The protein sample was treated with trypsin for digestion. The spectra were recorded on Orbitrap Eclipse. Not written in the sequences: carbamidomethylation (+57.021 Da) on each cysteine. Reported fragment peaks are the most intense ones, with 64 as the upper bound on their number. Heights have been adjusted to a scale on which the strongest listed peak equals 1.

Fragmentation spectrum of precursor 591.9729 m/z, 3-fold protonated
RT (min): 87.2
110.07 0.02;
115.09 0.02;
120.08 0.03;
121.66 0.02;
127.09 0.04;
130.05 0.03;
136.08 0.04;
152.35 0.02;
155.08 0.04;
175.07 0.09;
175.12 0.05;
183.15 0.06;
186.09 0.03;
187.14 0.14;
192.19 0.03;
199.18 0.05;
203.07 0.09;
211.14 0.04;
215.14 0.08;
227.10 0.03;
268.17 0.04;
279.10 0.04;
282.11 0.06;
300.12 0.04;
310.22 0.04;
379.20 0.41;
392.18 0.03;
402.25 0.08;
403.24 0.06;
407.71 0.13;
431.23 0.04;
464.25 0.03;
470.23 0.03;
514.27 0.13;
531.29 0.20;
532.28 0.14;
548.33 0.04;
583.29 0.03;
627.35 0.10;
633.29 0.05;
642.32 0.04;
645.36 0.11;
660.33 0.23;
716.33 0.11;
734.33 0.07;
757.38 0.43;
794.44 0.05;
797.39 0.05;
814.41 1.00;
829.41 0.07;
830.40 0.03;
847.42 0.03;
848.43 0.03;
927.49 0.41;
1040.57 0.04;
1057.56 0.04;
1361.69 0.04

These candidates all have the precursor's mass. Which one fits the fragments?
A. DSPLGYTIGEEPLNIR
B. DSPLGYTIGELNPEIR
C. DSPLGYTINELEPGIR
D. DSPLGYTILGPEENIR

D, peptide DSPLGYTILGPEENIR.

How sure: confident, 99%
Peaks accounted for: internal GP-CO at 127.09; immonium Y at 136.08; internal GP at 155.08; a(2)+ at 175.07; y(1)+ at 175.12; internal PL-CO at 183.15; internal TI-CO at 187.14; b(2)+ at 203.07; internal PL at 211.14; internal TI at 215.14; internal PE at 227.10; internal PLG at 268.17; b(3)-H2O+ at 282.11; b(3)+ at 300.12; y(6)++ at 379.20; y(3)+ at 402.25; y(7)++ at 407.71; internal PLGY at 431.23; y(8)++ at 464.25; b(5)+ at 470.23; y(4)-NH3+ at 514.27; y(4)+ at 531.29; b(6)+ at 633.29; y(5)-H2O+ at 642.32; internal PLGYTI at 645.36; y(5)+ at 660.33; b(7)-H2O+ at 716.33; b(7)+ at 734.33; y(6)+ at 757.38; y(7)+ at 814.41; b(8)-H2O+ at 829.41; b(8)+ at 847.42; b(8)+ iso1 at 848.43; y(8)+ at 927.49; y(9)+ at 1040.57; y(12)+ at 1361.69